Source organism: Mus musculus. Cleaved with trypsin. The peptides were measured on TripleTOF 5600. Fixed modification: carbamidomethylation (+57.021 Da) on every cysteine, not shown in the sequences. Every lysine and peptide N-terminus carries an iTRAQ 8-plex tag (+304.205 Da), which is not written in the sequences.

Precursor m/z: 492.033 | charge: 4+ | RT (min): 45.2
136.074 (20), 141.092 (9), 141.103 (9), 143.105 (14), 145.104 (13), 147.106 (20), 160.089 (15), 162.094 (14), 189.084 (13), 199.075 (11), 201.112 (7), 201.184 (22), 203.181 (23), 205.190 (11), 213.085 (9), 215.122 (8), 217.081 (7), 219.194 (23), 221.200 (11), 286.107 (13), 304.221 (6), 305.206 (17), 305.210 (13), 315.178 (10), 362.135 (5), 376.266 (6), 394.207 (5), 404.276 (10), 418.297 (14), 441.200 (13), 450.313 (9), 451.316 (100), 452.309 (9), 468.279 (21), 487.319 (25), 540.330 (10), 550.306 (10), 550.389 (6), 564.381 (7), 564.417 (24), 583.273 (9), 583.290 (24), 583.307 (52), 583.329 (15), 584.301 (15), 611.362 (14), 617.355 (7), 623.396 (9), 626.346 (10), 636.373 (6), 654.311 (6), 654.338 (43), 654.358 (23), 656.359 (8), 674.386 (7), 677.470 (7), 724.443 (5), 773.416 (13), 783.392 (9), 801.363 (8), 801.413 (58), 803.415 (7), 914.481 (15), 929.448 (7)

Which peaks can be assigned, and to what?
451.316: y1 +K; 468.279: b1 +Y; 583.307: b2 +D; 654.338: b3 +A; 801.413: b4 +F; 914.481: b5 +L; 783.392: b4-H2O; 626.346: a3; 773.416: a4; 136.074: Imm-Y

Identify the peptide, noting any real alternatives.
  YDAFLASESLIK (99%)

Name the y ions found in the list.
y1.

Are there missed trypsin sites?
It has none.

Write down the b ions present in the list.
b1, b2, b3, b4 and b5.

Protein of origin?
Large ribosomal subunit protein uL1 (Rpl10a, P53026), residues 107 to 118.